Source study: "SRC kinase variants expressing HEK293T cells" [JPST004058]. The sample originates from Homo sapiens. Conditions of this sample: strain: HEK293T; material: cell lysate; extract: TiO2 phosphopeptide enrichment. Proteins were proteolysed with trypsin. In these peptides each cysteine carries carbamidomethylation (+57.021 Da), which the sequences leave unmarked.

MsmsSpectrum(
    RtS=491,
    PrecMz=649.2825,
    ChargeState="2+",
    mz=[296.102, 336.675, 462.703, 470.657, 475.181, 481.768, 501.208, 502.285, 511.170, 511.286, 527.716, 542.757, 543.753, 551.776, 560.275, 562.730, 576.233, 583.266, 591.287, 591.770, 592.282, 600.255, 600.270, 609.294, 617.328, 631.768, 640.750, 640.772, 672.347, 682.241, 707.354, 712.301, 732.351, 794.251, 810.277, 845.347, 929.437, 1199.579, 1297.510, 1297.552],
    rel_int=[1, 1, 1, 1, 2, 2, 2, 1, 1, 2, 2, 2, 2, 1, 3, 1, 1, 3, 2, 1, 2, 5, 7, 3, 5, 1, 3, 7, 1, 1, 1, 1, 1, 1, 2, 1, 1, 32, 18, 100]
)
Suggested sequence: NRQS[+79.9663]DENNLK
Reliability: highly likely
Formula: C47H81N18O23P | Monoisotopic mass: 1296.5460 Da | Error: +3.5 ppm | Explained intensity: 53% | Bond coverage: 4 of 9 | Protein: Protein ILRUN (ILRUN, Q9H6K1) | Taxon: Homo sapiens | Residues the ladder does not order: N1-S4, N7-L9
Annotation:
1297.552  parent
640.772  parent-NH3++
617.328  y5
583.266  b5-H3PO4
810.277  b6
712.301  b6-H3PO4
576.233  b9++
732.351  y6
929.437  y8-H3PO4
511.170  b8-NH3++